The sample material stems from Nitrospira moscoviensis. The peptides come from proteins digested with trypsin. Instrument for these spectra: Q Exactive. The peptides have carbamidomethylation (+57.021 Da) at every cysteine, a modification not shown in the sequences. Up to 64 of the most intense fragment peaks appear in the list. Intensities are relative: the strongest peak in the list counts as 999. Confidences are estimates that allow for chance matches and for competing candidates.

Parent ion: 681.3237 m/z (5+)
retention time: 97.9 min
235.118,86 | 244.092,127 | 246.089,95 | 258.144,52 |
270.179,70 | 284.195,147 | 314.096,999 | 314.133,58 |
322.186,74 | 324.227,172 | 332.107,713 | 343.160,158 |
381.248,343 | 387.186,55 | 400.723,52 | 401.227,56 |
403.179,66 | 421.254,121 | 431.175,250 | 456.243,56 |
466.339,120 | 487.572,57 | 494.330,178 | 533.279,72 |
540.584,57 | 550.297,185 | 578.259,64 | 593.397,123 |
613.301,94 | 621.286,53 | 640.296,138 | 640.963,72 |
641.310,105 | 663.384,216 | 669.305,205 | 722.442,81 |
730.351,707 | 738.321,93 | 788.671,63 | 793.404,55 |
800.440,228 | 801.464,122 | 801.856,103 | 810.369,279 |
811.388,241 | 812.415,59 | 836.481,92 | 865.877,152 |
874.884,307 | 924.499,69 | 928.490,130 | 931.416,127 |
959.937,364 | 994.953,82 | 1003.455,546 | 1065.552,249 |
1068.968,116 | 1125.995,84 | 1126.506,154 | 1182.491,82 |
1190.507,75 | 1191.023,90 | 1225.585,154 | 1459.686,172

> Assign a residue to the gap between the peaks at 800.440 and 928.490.
The gap amounts to 128.050; the matching residue is glutamine (Q) at residue mass 128.059.

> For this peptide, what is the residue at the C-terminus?
R = arginine.

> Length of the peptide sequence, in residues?
The peptide is 29 residues long.

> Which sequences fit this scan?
{"DSEVPIIGIVENMSGLECPHCHQHIEVFR": "very strong, 99%"}

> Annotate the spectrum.
b3-H2O: 314.096
b3: 332.107
y11 2+: 730.351
y16 2+: 1003.455
y15 2+: 959.937
internal PIIG: 381.248
y13 2+: 874.884
y12 2+: 810.369
b4: 431.175
y8: 1065.552
y6: 800.440
y5: 663.384
y16 3+: 669.305
y4: 550.297
internal PIIGI: 494.330
y11: 1459.686
internal PII: 324.227
internal VEN: 343.160
y9: 1225.585
y18 2+ M+1: 1126.506
y13-H2O 2+: 865.877
internal IIG: 284.195
y15 3+: 640.296
y7: 928.490
y14 2+: 931.416
internal EN: 244.092
internal PIIGIV: 593.397
y3: 421.254
y17 2+: 1068.968
b6: 641.310
y12-NH3 2+: 801.856
internal NM: 246.089
y9 2+: 613.301
internal PH: 235.118
y18 2+: 1125.995
y16-NH3 2+: 994.953
y19 2+: 1190.507
y2: 322.186
y8 2+: 533.279
internal GIV: 270.179
b9: 924.499
a4: 403.179
y12 3+: 540.584
y7-NH3 2+: 456.243
internal SGLE: 387.186
b8-H2O: 793.404
y14 3+: 621.286
internal SGL: 258.144
y6 2+: 400.723

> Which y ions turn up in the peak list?
y2, y3, y4, y5, y6, y7, y8, y9, y11, y12, y13, y14, y15, y16, y17, y18 and y19.

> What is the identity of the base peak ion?
For m/z 314.096, the assignment is b3-H2O: the first 3 residues (DSE), charge 1+ after loss of water.

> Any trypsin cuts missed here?
No site was missed.